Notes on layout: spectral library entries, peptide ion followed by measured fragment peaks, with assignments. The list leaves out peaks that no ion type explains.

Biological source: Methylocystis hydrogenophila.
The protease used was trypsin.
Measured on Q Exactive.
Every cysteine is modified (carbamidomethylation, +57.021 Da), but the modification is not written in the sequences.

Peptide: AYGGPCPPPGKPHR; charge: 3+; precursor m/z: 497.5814
110.072; 51 "H immonium",
127.087; 38 "GP-CO internal",
133.043; 56 "C(cam) immonium",
136.076; 999 "Y immonium",
155.082; 37 "GP internal",
175.119; 149 "y1",
207.113; 879 "a2",
212.103; 90 "GGP internal",
230.096; 104 "PC-CO internal",
235.107; 147 "b2",
258.090; 145 "PC internal",
292.129; 35 "b3",
315.111; 52 "GPC internal",
346.204; 76 "y6++",
372.133; 99 "GGPC internal",
394.730; 233 "y7++",
409.230; 164 "y3",
443.256; 686 "y8++",
523.272; 88 "y9++",
571.800; 83 "y10++",
600.309; 63 "y11++",
628.819; 463 "y12++",
691.400; 183 "y6",
710.348; 51 "y13++",
788.453; 236 "y7",
885.504; 679 "y8",
1045.537; 49 "y9"
Match probability: 99%

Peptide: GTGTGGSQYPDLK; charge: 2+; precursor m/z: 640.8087
101.071; 50 "Q immonium",
129.102; 228 "y1-H2O",
130.087; 136 "y1-NH3",
131.082; 418 "a2",
136.076; 69 "Y immonium",
141.066; 177 "b2-H2O",
147.113; 312 "y1",
159.077; 413 "b2",
198.087; 334 "b3-H2O",
213.087; 72 "PD internal",
216.098; 88 "b3",
242.186; 51 "y2-H2O",
255.108; 64 "GSQ-H2O internal",
260.197; 554 "y2",
273.120; 71 "GSQ internal",
299.136; 77 "b4-H2O",
317.146; 120 "b4",
326.171; 83 "PDL internal",
356.157; 105 "b5-H2O",
375.225; 100 "y3",
454.265; 56 "y4-H2O",
472.277; 999 "y4",
552.771; 158 "y11-H2O++",
603.290; 52 "y12-H2O++",
635.340; 286 "y5",
745.394; 62 "y6-H2O",
746.376; 55 "y6-NH3",
763.401; 106 "y6",
791.332; 62 "b9-H2O",
850.431; 195 "y7",
907.451; 343 "y8",
964.473; 677 "y9",
1065.524; 92 "y10",
1122.545; 194 "y11"
Match probability: 99%